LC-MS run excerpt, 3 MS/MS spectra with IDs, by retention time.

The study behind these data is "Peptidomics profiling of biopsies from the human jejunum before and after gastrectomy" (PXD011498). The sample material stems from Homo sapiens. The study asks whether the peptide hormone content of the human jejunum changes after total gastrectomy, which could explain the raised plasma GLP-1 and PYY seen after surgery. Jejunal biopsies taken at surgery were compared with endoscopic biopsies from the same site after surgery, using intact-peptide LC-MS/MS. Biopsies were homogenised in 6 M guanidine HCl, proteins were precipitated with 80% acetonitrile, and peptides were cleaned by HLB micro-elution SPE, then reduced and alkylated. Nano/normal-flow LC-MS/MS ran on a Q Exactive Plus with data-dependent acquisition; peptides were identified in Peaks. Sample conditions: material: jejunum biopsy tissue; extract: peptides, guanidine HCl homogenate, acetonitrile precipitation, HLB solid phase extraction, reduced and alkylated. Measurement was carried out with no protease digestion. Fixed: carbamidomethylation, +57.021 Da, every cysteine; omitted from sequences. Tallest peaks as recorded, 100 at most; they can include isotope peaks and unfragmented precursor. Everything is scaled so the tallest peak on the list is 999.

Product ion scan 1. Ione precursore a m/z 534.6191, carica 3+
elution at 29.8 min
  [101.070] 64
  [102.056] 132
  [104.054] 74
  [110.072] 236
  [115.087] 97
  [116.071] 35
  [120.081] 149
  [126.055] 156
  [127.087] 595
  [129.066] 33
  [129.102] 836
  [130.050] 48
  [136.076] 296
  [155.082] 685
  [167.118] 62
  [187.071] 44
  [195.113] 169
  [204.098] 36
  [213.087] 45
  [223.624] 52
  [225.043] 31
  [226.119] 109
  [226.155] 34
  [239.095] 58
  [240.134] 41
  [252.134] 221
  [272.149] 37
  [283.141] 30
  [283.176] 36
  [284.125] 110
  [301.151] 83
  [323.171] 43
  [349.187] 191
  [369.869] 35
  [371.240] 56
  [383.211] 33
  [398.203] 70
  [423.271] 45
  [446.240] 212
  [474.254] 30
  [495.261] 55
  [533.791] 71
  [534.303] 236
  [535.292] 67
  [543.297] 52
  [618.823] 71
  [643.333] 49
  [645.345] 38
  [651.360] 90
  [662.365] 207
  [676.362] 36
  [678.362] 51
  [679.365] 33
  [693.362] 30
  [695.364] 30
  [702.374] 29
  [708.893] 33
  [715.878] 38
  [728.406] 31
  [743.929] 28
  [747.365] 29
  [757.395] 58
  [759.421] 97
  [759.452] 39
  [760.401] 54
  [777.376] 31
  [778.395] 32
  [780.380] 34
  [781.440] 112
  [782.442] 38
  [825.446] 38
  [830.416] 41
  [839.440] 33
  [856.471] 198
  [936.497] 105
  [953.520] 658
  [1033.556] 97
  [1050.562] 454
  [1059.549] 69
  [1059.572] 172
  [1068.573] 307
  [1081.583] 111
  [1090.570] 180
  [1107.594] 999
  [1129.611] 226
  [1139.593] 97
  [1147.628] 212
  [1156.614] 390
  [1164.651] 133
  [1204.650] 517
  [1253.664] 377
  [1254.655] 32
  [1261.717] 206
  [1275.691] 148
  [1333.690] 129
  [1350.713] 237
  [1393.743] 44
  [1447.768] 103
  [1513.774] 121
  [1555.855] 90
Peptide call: GPPPPPPGKPQGPPPQG
Assignment confidence: 99%
Error: -0.4 ppm; Order not shown by the fragments: G1-P2, P7-Q11, Q16-G17
Identified fragments: 204.098 -> y2, 301.151 -> y3, 398.203 -> y4, 495.261 -> y5, 1059.549 -> y11, 1156.614 -> y12, 1253.664 -> y13, 1350.713 -> y14, 1447.768 -> y15, 155.082 -> b2, 252.134 -> b3, 349.187 -> b4, 446.240 -> b5, 543.297 -> b6, 1050.562 -> b11, 1107.594 -> b12, 1204.650 -> b13, 651.360 -> b14 2+, 187.071 -> y2-NH3, 283.141 -> y3-H2O, 284.125 -> y3-NH3, 1139.593 -> y12-NH3, 618.823 -> y13-NH3 2+, 1333.690 -> y14-NH3, 715.878 -> y15-NH3 2+, 1033.556 -> b11-NH3, 1090.570 -> b12-NH3, 127.087 -> a2, 167.118 -> int PP-CO, 195.113 -> int PP, 226.119 -> int PQ, 226.155 -> int KP, 283.176 -> int PGK, 323.171 -> int PPQ, 101.070 -> imm(Q)

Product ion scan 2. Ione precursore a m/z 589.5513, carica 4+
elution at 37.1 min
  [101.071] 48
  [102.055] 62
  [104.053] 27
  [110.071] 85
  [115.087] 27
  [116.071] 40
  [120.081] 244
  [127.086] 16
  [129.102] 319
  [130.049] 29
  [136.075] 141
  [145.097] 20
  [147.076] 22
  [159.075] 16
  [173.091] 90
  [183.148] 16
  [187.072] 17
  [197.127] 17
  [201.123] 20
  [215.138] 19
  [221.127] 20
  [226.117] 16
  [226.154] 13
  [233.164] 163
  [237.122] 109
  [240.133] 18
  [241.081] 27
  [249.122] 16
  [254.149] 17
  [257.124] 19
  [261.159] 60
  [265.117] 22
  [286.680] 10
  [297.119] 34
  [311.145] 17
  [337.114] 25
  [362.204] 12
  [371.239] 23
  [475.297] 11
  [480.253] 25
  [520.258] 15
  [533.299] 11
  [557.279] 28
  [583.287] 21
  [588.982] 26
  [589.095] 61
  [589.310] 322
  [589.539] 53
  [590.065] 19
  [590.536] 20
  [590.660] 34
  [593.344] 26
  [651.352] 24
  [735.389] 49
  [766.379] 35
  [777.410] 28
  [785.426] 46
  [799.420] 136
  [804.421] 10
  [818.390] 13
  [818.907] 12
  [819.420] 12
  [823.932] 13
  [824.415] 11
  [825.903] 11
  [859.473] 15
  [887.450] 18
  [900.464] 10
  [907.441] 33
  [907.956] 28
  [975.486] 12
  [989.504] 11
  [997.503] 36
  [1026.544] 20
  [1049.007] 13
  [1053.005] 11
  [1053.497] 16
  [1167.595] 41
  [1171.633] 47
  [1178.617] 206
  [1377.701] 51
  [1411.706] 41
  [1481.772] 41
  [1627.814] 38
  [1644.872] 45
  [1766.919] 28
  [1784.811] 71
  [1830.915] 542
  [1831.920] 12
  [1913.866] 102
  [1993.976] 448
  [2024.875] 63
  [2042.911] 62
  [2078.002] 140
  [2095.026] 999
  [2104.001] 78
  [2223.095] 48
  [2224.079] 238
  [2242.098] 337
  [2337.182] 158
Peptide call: IFTYGELQRMQEKERNKGQ
Assignment confidence: 99%
Error: -1.7 ppm; Order not shown by the fragments: E6-L7, Q8-E12, K13-G18
Identified fragments: 147.076 -> y1, 859.473 -> y7, 766.379 -> y12 2+, 887.450 -> y14 2+, 1830.915 -> y15, 1993.976 -> y16, 997.503 -> y16 2+, 2095.026 -> y17, 2242.098 -> y18, 261.159 -> b2, 362.204 -> b3, 824.415 -> b7, 130.049 -> y1-NH3, 187.072 -> y2-NH3, 1627.814 -> y13-NH3, 907.441 -> y15-NH3 2+, 2078.002 -> y17-NH3, 2224.079 -> y18-H2O, 233.164 -> a2, 221.127 -> int FT-CO, 237.122 -> int TY-CO, 249.122 -> int FT, 265.117 -> int TY, 101.071 -> imm(Q), 102.055 -> imm(E), 104.053 -> imm(M), 120.081 -> imm(F), 136.075 -> imm(Y), 1831.920 -> y15 M+1

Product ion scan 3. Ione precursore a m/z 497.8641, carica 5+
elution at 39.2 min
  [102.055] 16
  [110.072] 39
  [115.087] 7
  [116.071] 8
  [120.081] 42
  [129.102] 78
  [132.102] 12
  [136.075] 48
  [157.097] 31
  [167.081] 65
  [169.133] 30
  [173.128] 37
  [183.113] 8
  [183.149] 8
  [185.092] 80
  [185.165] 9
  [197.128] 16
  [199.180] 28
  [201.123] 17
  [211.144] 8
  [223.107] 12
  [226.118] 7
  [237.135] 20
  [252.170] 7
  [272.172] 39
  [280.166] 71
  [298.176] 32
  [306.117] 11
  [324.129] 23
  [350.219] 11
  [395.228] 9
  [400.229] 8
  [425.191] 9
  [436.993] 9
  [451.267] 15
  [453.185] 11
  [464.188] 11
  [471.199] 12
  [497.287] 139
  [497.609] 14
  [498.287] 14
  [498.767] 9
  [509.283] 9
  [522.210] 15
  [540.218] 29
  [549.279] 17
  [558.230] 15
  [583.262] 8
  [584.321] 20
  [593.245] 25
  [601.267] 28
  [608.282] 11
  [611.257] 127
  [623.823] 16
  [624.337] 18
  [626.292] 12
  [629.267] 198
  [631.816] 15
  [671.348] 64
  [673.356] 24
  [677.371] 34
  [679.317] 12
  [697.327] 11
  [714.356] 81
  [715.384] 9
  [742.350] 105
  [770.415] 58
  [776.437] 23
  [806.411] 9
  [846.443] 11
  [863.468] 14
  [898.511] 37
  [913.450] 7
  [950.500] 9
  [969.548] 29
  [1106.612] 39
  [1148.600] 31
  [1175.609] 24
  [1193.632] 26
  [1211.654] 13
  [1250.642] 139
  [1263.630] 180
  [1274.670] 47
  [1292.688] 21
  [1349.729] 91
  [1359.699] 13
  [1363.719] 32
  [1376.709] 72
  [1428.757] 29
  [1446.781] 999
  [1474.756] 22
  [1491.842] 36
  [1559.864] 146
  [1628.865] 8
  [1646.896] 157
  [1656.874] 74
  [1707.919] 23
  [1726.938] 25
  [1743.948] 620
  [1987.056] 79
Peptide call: EGHFSALPSLPVGSHAKVSSPQPR
Assignment confidence: 99%
Error: -1.3 ppm; Order not shown by the fragments: E1-H3, V12-G13, S20-P21, P23-R24
Identified fragments: 272.172 -> y2, 400.229 -> y3, 584.321 -> y5, 671.348 -> y6, 770.415 -> y7, 898.511 -> y8, 969.548 -> y9, 1106.612 -> y10, 1193.632 -> y11, 1349.729 -> y13, 1446.781 -> y14, 1559.864 -> y15, 1646.896 -> y16, 1743.948 -> y17, 324.129 -> b3, 471.199 -> b4, 558.230 -> b5, 629.267 -> b6, 742.350 -> b7, 715.384 -> y14-NH3 2+, 1726.938 -> y17-NH3, 863.468 -> y17-H2O 2+, 306.117 -> b3-H2O, 453.185 -> b4-H2O, 540.218 -> b5-H2O, 611.257 -> b6-H2O, 102.055 -> a1, 714.356 -> a7, 129.102 -> int VG-CO, 157.097 -> int VG, 167.081 -> int PS-H2O, 169.133 -> int PV-CO, 173.128 -> int SL-CO, 183.113 -> int SL-H2O, 183.149 -> int LP-CO, 185.092 -> int PS, 197.128 -> int PV, 201.123 -> int SL, 211.144 -> int LP, 226.118 -> int PQ, 280.166 -> int LPS-H2O, 298.176 -> int LPS, 395.228 -> int PSLP, 549.279 -> int PVGSHA, 110.072 -> imm(H), 120.081 -> imm(F)